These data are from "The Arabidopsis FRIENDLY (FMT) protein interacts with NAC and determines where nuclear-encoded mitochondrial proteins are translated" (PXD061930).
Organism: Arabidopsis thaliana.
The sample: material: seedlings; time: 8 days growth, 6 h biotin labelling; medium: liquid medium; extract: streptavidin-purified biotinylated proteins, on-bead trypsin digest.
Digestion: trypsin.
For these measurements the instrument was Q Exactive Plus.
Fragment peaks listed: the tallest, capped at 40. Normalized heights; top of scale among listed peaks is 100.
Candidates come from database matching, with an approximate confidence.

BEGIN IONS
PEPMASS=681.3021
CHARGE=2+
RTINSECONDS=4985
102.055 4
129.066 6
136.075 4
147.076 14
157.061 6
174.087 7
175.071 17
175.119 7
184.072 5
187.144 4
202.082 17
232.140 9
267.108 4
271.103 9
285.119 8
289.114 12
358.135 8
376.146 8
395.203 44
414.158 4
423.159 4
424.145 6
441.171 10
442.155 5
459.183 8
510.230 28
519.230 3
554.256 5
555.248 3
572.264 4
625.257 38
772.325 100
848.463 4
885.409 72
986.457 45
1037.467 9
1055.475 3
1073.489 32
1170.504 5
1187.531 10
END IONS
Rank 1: SSNSTLFDDYGR
Certainty: 99%
PTMs: none | Formula: C57H84N16O23 | Calculated monoisotopic mass: 1360.5895 Da | Share of listed intensity explained: 87% | Backbone bonds with an ion: 10 of 11 | Neutral mass: 1360.590 Da | Order not fixed by the main ion series: none
Annotated peaks: y1 +R 175.119; y2 +G 232.140; y3 +Y 395.203; y4 +D 510.230; y5 +D 625.257; y6 +F 772.325; y7 +L 885.409; y8 +T 986.457; y9 +S 1073.489; y10 +N 1187.531; b2 +SS 175.071; b3 +N 289.114; b4 +S 376.146; y9-H2O 1055.475; y10-NH3 1170.504; b2-H2O 157.061; b3-H2O 271.103; b4-H2O 358.135; b5-H2O 459.183; b6-H2O 572.264; a2 147.076; SN-CO internal 174.087; SN-H2O internal 184.072; SN internal 202.082; imm(Y) 136.075